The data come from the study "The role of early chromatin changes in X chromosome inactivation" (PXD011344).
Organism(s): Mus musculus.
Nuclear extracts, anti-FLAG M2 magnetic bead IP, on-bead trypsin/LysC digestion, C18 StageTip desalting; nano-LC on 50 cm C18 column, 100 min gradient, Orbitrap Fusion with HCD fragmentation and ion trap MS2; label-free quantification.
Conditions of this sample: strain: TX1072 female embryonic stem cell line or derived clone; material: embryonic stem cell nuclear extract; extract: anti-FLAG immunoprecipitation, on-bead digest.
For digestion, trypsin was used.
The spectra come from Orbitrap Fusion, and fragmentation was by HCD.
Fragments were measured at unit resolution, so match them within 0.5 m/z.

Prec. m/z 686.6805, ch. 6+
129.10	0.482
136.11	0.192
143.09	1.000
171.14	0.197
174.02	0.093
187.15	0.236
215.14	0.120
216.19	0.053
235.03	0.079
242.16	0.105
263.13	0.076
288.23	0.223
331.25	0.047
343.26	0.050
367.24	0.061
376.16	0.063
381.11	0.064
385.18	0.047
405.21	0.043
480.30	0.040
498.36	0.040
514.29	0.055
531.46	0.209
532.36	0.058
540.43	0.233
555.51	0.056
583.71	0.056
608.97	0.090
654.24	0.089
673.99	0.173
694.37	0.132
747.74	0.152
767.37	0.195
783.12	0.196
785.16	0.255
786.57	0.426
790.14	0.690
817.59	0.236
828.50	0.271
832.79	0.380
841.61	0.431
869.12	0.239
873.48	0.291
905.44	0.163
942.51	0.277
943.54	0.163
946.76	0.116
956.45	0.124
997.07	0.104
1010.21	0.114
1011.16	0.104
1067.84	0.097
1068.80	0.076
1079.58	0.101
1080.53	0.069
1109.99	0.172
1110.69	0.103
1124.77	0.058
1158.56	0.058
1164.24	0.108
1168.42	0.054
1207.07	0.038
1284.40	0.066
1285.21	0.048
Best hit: GILTLKYPIEHGIITNW[Dioxidation]DDMEKIWHHTFYNELR (0.55) / GILTLKYPIEHGIITNWDDMEKIW[Dioxidation]HHTFYNELR (0.15) / GILTLKYPIEHGIITNWDDM[Dioxidation]EKIWHHTFYNELR (0.10)
Annotated peaks under the best match: 143.09 = a2 | 841.61 = y6 | 873.48 = b16-H2O²⁺ | 942.51 = y7 | 540.43 = y8²⁺ | 288.23 = y2 | 531.46 = y4 | 171.14 = b2 | 136.11 = Imm-Y | 905.44 = b23³⁺ | 943.54 = y7 isotope | 694.37 = y5 | 1010.21 = y15²⁺ | 1164.24 = y27³⁺ | 1110.69 = b10-H2O | 1079.58 = y8 | 1067.84 = y16²⁺ | 608.97 = y9²⁺ | 1080.53 = y8 isotope | 1284.40 = y19²⁺ | 367.24 = b4-H2O | 532.36 = y4 isotope | 514.29 = y4-NH3 | 385.18 = b4 | 498.36 = b5 | 480.30 = b5-H2O